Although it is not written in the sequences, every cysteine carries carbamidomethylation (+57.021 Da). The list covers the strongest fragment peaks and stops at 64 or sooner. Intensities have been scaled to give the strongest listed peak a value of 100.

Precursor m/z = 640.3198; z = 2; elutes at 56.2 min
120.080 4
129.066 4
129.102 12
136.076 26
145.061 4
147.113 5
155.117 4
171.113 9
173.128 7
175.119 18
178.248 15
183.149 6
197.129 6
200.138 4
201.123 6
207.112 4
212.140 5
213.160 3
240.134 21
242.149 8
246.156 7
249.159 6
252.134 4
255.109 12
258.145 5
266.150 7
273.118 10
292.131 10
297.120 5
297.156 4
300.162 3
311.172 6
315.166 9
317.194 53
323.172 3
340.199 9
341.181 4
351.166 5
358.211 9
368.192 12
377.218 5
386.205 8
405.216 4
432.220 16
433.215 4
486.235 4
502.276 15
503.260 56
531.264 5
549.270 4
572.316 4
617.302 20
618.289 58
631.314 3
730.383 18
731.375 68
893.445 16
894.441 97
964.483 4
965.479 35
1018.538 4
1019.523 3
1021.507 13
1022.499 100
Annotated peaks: 1022.499: y10 | 894.441: y8 | 731.375: y7 | 618.289: y6 | 503.260: y5 | 317.194: y3 | 965.479: y9 | 136.076: immonium Y | 240.134: b3-H2O | 175.119: y1 | 432.220: y4 | 368.192: b5-H2O | 292.131: GAY internal | 315.166: b4 | 358.211: a5 | 171.113: IG internal | 242.149: IGA internal | 386.205: b5 | 173.128: SI-CO internal | 246.156: y2 | 201.123: SI internal | 531.264: b6-H2O | 258.145: b3 | 486.235: y5-NH3 | 297.156: b4-H2O | 145.061: b2 | 405.216: IGAY internal | 129.066: GA internal | 549.270: b6 | 631.314: parent-H2O^2 | 300.162: y3-NH3
Peptide matches:
  GSIGAYLDAN[Deamidated]AAR, probability 99%
PTMs: deamidation on N10; Calculated monoisotopic mass: 1278.6204 Da; Precursor error: +3.6 ppm; Matched intensity: 73%; Backbone bonds with an ion: 11 of 12; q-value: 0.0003; Precursor neutral mass: 1278.625 Da

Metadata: Sample: Moorella thermoacetica ATCC 39073. Recorded for this sample: strain: ATCC 39073. Enzyme: trypsin. Fragmentation: HCD; instrument: Orbitrap Fusion Lumos.